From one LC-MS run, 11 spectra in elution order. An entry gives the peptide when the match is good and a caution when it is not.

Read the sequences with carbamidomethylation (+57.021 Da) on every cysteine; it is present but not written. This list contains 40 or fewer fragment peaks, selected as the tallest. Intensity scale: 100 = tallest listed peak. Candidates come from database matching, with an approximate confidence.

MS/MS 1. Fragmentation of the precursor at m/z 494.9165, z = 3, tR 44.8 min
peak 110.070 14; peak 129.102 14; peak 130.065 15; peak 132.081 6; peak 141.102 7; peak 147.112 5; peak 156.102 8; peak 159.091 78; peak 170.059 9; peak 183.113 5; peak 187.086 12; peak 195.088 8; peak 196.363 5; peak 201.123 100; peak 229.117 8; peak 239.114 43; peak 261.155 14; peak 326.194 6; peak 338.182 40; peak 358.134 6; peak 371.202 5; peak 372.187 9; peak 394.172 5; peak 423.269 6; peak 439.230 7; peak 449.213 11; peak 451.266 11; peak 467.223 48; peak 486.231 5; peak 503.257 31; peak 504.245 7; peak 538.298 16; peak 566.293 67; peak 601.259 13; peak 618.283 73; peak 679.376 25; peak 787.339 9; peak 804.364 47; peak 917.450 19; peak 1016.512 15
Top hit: DITHVIWN(deam)NQNK, 85%; DITHVIWNN(deam)QNK, 10%
These differ only in where the modification sits.
PTMs: deamidation on N8
Residues the ladder does not order: D1-I2, T3-H4, N9-Q10
Assignments (best match): immonium H 110.070; y1-H2O 129.102; y1 147.112; immonium W 159.091; a2 201.123; b2 229.117; int TH 239.114; y2 261.155; int THV 338.182; int N(deam)NQ 358.134; y3-H2O 371.202; y3-NH3 372.187; y6-NH3^2 394.172; a4 439.230; b4-H2O 449.213; int ITHV 451.266; b4 467.223; y4-NH3 486.231; y4 503.257; a5 538.298; b5 566.293; y5-NH3 601.259; y5 618.283; b6 679.376; y6-NH3 787.339; y6 804.364; y7 917.450; y8 1016.512

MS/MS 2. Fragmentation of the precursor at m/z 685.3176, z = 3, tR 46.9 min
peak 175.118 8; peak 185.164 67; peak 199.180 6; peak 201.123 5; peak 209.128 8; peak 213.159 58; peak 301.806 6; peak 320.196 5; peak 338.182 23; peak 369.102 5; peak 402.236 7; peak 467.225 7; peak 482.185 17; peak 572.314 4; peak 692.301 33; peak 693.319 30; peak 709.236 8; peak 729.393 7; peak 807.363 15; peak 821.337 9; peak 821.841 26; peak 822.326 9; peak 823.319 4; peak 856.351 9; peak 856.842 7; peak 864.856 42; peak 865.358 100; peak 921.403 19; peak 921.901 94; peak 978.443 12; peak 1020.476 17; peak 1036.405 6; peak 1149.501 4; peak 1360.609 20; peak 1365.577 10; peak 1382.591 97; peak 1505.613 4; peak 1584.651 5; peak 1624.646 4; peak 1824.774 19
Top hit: VLISGSDPQDNVNPEEYR and a sodium ion in place of a proton (+21.982 Da), position not fixed by the fragments, 90%
Assignments: y1 175.118; a2 185.164; int IS 201.123; b2 213.159; y2 338.182; int SGSD(na) 369.102; y3 467.225; y5 693.319; y6 807.363; y14^2 821.337; y15-NH3^2 856.351; y15^2 864.856; y16^2 921.403; y8 1020.476; y11 1360.609; y13 1584.651; y14-NH3 1624.646; y16-NH3 1824.774

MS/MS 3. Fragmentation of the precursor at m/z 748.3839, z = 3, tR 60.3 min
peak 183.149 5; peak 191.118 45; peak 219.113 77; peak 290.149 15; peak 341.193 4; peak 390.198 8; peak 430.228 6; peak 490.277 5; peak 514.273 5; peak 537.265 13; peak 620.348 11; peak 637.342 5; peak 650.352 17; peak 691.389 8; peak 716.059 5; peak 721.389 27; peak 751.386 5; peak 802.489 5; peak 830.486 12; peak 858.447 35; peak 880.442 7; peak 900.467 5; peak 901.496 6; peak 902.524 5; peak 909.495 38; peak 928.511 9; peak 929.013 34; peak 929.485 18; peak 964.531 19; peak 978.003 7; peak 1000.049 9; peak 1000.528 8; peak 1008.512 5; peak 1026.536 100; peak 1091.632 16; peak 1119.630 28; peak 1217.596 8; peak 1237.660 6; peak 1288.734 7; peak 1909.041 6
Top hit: FAAPSRPLS(ph)PLPAHALFNEK, 85%; FAAPS(ph)RPLSPLPAHALFNEK, 10%
These differ only in where the modification sits.
PTMs: phosphorylation on S9
Residues the ladder does not order: F1-A2, P4-L11, N18-K20
Assignments (best match): a2 191.118; b2 219.113; b3 290.149; int PSR 341.193; y3 390.198; int PAHAL 490.277; y4 537.265; int PAHALF 637.342; y5 650.352; y6 721.389; y7 858.447; b9-H3PO4 909.495; y17-H3PO4^2 928.511; y8 929.485; y9 1026.536; b11-H3PO4 1119.630; b11 1217.596

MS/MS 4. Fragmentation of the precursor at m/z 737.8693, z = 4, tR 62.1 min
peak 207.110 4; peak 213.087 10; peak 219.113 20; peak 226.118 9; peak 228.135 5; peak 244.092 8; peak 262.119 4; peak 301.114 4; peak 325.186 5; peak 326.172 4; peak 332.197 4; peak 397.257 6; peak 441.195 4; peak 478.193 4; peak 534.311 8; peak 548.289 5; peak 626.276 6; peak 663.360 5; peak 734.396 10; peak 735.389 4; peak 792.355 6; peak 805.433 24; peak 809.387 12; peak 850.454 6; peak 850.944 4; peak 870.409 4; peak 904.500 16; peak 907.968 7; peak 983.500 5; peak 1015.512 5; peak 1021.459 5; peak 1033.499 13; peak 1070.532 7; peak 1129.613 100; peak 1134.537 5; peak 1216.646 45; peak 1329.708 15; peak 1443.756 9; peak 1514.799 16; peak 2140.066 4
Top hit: AFLSFNEPDLN(deam)GQANLSPQVAAEHHIK, 85%; AFLSFNEPDLNGQ(deam)ANLSPQVAAEHHIK, 10%
These differ only in where the modification sits.
PTMs: deamidation on N11
Residues the ladder does not order: A1-F2, S4-E7, P8-D9, P18-Q19, H25-K27
Assignments (best match): int PD 213.087; b2 219.113; int PQ 226.118; int NL 228.135; int NE 244.092; int FN 262.119; int N(deam)GQ 301.114; int PQV 325.186; int PDL 326.172; b3 332.197; y3 397.257; int PDLN(deam) 441.195; int SFNE 478.193; y4 534.311; y15^3 548.289; int PDLN(deam)GQ 626.276; y5 663.360; y6 734.396; b7-NH3 792.355; y7 805.433; b7 809.387; y16^2 850.454; y8 904.500; y17^2 907.968; y9-NH3 1015.512; b9 1021.459; y20^2 1070.532; y10 1129.613; b10 1134.537; y11 1216.646; y12 1329.708; y13 1443.756; y14 1514.799; y20 2140.066

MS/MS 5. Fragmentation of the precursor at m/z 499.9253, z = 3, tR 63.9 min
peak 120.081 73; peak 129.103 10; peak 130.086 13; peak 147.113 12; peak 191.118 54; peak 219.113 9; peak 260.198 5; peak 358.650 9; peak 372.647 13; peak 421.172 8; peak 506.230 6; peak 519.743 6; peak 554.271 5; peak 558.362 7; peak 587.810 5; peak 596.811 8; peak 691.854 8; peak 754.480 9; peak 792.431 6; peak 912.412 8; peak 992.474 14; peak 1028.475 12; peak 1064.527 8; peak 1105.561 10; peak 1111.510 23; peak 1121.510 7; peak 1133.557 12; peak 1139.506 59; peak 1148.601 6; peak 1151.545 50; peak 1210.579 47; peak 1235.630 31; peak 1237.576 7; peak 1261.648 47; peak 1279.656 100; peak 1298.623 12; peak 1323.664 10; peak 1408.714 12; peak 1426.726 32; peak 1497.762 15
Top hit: AFSGTLEPVAQVLK, carrying a calcium ion in place of two protons (+37.947 Da) at an undetermined site, 90%
Assignments: immonium F 120.081; y1-H2O 129.103; y1-NH3 130.086; y1 147.113; a2 191.118; b2 219.113; y2 260.198; y5 558.362; y11-H2O^2 587.810; y11^2 596.811; y7 754.480; a11 1111.510; b11 1139.506; y12-H2O 1261.648; y12 1279.656; y13-H2O 1408.714; y13 1426.726; p 1497.762

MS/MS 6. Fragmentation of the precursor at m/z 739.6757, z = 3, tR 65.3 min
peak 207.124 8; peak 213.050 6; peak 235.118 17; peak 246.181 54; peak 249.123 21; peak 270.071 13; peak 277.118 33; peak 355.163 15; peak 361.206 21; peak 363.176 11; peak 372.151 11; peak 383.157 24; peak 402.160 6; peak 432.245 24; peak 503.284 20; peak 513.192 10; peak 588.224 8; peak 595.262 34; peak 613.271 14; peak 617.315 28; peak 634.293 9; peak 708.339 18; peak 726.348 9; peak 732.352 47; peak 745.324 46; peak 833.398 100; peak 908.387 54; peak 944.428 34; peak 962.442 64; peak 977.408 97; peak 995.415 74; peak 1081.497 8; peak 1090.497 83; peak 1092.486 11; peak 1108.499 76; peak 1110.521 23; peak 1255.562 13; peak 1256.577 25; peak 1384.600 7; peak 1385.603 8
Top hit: DN(-nh3)GLPHQYSLFETDNAADVK, 70%
Assignments: int PH-CO 207.124; b2 213.050; int PH 235.118; y2 246.181; int FE-CO 249.123; b3 270.071; int FE 277.118; a4 355.163; y3 361.206; int PHQ 363.176; int DNAA 372.151; b4 383.157; int TDNA 402.160; y4 432.245; y5 503.284; int PHQYS 613.271; y6 617.315; y7 732.352; b7 745.324; y8 833.398; b8 908.387; y9-H2O 944.428; y9 962.442; b9-H2O 977.408; b9 995.415; b10-H2O 1090.497; y10-NH3 1092.486; b10 1108.499; b11 1255.562; b12 1384.600; b12 13C 1385.603

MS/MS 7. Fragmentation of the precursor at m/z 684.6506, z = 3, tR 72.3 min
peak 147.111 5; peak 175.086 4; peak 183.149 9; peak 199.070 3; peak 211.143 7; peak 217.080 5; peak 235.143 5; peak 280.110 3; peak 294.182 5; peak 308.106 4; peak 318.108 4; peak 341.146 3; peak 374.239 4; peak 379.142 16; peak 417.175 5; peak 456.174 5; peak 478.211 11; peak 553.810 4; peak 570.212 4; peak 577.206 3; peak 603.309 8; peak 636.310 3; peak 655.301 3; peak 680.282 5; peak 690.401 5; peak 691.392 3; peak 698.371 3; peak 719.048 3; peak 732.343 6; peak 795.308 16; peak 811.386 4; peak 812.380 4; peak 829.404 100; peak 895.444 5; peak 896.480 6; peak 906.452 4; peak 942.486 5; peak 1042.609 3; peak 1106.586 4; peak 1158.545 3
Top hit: CFAVW(ox)DVSEIPENDNLK, 90%
PTMs: oxidation on W5
Residues the ladder does not order: C1-F2, S8-E9, N13-D14, N15-L16
Assignments: y1 147.111; int IP-CO 183.149; int SE-H2O 199.070; int IP 211.143; int SE 217.080; a2 280.110; b2 308.106; int W(ox)D 318.108; int PEN 341.146; y3 374.239; b3 379.142; int VW(ox)D 417.175; b4 478.211; int PENDN 570.212; y5 603.309; b5 680.282; y6 732.343; b6 795.308; y7-H2O 811.386; y7-NH3 812.380; y7 829.404; y8 942.486; y10 1158.545

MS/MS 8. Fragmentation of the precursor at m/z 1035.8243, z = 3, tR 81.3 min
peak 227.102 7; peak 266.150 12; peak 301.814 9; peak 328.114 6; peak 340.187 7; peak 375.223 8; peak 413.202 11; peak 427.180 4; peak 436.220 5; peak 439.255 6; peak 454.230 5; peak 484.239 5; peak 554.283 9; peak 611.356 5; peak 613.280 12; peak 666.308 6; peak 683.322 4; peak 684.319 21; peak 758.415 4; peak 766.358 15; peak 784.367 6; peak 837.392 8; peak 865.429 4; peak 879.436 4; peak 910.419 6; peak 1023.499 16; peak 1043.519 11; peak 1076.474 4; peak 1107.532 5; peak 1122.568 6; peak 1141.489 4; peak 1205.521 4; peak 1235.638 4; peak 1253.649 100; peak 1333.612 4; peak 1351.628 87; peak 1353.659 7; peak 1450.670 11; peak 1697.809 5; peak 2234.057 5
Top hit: STPSVEAEAPEIVDETVPLS(ph)ESFHVVEK, 45%; STPSVEAEAPEIVDETVPLSES(ph)FHVVEK, 40%
These differ only in where the modification sits.
Assignments (best match): int PE 227.102; int PEI 340.187; y3 375.223; int PSVE 413.202; int EAPE 427.180; int PEIV 439.255; b5-H2O 454.230; int PSVEA 484.239; int PEIVD 554.283; y5 611.356; int PSVEAE 613.280; int PEIVDE 683.322; y6 758.415; y9-H3PO4 1043.519; y9 1141.489; y11-H3PO4 1253.649; y11-H2O 1333.612; y11 1351.628; y19 2234.057

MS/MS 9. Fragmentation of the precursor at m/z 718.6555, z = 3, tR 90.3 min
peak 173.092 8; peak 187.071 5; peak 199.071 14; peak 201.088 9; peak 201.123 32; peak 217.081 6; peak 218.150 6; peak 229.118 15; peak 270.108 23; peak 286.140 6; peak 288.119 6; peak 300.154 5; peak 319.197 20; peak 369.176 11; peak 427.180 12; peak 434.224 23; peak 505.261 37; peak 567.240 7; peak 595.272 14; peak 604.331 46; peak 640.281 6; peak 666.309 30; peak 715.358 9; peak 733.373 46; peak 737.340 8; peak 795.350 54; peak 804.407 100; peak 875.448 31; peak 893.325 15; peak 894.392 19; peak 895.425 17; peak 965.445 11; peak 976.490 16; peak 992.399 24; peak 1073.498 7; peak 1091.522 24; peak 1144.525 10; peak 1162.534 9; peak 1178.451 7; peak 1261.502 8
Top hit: DLDT(ph)PAAEVADTAAEVADTAK, 95%
PTMs: phosphorylation on T4
Residues the ladder does not order: D1-L2, D3-E8, A20-K21
Assignments: int TA 173.092; int AD 187.071; int DT-H2O 199.071; int AE 201.088; a2 201.123; int DT 217.081; y2 218.150; b2 229.118; int ADT-H2O 270.108; int VAD 286.140; int ADT 288.119; int AEV 300.154; y3 319.197; int PAAE 369.176; b4-H3PO4 427.180; y4 434.224; y5 505.261; b6-H3PO4 595.272; y6 604.331; b7-H3PO4 666.309; y7-H2O 715.358; y7 733.373; b8-H3PO4 795.350; y8 804.407; y9 875.448; b8 893.325; b10-H3PO4 965.445; y10 976.490; b9 992.399; y11-H2O 1073.498; y11 1091.522; b11 1178.451; b12-H2O 1261.502

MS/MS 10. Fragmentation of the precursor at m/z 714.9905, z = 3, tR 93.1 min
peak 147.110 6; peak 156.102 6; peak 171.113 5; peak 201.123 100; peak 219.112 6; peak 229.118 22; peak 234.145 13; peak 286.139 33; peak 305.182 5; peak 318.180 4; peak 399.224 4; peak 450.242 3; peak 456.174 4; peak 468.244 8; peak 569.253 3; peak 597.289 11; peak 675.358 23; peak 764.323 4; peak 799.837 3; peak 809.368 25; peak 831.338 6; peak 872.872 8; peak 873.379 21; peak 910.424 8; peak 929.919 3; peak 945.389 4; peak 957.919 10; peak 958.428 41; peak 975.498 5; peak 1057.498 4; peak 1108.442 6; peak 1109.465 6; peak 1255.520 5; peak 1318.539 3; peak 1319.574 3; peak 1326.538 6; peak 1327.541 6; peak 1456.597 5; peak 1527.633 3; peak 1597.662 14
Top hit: DIGLFAAEAFYNPDEYASK with a sodium ion in place of a proton (+21.982 Da) (unlocalised), 90%
Assignments: int IG 171.113; a2 201.123; int FA 219.112; b2 229.118; y2 234.145; b3 286.139; y3 305.182; int GLF 318.180; b4 399.224; y4-H2O 450.242; y4 468.244; y5 597.289; y7 831.338; y15^2 872.872; y8 945.389; y17^2 957.919; y9 1108.442; y10 1255.520; y11 1326.538; y11 13C 1327.541; y14 1597.662

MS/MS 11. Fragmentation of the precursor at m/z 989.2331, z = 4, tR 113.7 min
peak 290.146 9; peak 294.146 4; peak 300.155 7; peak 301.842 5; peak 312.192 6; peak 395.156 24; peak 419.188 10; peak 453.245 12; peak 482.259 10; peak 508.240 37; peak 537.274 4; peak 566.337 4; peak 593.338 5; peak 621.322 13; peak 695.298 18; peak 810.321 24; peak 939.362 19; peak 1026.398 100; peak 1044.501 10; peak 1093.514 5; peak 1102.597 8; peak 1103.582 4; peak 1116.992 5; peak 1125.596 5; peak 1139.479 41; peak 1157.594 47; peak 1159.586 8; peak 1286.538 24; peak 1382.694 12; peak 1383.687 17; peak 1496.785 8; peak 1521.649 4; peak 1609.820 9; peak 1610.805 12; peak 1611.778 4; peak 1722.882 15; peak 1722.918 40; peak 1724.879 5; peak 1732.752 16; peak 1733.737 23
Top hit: (pyro)-EPGELIQTGHIPGAINIPITTSPDSFFISEDEFEDR, 35%
Assignments: y2 290.146; int GEL 300.155; int PIT 312.192; b4 395.156; y3 419.188; int PGAIN 453.245; b5 508.240; b6 621.322; y5 695.298; y6 810.321; y7 939.362; y8 1026.398; b10 1044.501; b22-H2O^2 1102.597; y9 1139.479; b11 1157.594; y10 1286.538; b14 1382.694; b14 13C 1383.687; b16 1609.820; b17 1722.918; y14 1732.752

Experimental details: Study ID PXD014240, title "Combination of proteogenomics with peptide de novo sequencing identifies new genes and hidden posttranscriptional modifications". The sample comes from Sordaria macrospora. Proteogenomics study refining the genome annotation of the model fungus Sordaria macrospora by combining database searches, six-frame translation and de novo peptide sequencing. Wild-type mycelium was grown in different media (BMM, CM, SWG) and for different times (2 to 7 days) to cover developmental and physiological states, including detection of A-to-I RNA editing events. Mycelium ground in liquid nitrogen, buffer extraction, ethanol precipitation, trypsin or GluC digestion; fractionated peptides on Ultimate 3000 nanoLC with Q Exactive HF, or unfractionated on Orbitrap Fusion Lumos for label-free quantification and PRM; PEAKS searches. Sample conditions: strain: R19027 (wild type); genotype: wild type; genome: PRJNA391581; material: mycelium; time: 7 days; medium: BMM liquid medium; method: trypsin digestion, pH 8. Proteins were subjected to digestion with trypsin.